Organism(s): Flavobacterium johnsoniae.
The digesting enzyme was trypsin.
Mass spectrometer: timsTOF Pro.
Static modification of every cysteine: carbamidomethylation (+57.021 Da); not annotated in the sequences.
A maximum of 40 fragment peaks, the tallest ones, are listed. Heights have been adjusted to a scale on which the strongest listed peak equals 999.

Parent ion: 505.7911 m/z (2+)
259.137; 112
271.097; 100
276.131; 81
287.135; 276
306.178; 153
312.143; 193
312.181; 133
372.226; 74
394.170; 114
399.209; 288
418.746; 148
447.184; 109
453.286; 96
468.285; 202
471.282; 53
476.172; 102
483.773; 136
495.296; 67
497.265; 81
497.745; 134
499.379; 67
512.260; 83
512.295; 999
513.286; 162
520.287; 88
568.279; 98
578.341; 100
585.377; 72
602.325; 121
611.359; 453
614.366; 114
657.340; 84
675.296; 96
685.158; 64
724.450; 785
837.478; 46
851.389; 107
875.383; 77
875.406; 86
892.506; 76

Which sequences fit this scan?
#1 TGQLVLSHR [secure]

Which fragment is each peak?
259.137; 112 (a3)
271.097; 100 (?)
276.131; 81 (?)
287.135; 276 (b3)
306.178; 153 (?)
312.143; 193 (?)
312.181; 133 (y2)
372.226; 74 (?)
394.170; 114 (?)
399.209; 288 (y3)
418.746; 148 (?)
447.184; 109 (?)
453.286; 96 (?)
468.285; 202 (?)
471.282; 53 (?)
476.172; 102 (?)
483.773; 136 (?)
495.296; 67 (?)
497.265; 81 (?)
497.745; 134 (?)
499.379; 67 (?)
512.260; 83 (?)
512.295; 999 (y4)
513.286; 162 (?)
520.287; 88 (?)
568.279; 98 (?)
578.341; 100 (?)
585.377; 72 (?)
602.325; 121 (?)
611.359; 453 (y5)
614.366; 114 (?)
657.340; 84 (?)
675.296; 96 (?)
685.158; 64 (?)
724.450; 785 (y6)
837.478; 46 (?)
851.389; 107 (?)
875.383; 77 (?)
875.406; 86 (?)
892.506; 76 (y8-NH3)

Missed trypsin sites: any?
No site was missed.

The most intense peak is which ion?
The annotation at m/z 512.295 is y4, which stands for the last 4 residues (LSHR), charge 1+.